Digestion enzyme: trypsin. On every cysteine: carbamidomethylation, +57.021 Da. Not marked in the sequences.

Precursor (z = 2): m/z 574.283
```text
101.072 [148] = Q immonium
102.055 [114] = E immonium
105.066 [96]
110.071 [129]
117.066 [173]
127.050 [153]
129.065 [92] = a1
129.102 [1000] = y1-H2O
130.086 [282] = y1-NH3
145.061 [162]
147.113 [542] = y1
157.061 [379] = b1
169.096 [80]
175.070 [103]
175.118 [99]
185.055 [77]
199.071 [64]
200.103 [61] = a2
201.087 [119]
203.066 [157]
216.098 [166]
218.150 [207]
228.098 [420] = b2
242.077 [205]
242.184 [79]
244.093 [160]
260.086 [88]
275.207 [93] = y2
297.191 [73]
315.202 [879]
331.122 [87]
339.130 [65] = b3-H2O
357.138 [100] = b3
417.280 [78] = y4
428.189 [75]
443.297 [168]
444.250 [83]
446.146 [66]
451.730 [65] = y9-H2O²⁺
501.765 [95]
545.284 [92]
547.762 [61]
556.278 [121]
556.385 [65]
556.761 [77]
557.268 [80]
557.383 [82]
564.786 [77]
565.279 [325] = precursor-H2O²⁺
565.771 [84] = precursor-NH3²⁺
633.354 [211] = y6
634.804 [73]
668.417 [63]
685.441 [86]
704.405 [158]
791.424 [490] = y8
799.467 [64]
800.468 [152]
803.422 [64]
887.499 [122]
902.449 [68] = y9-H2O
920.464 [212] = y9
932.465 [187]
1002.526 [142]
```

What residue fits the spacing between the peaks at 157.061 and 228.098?
The interval measures 71.037 and matches alanine (A), residue mass 71.037.

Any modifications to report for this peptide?
Yes (formylation on the N-terminus).

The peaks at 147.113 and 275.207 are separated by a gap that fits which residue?
For a gap of 128.094, the match is lysine (K), with residue mass 128.095.

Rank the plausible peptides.
(+27.99)-QAESASEAAKK
Confidence: highly likely

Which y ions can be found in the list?
y1, y2, y4, y6, y8 and y9.

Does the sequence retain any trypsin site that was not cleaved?
It contains 1, located after K10.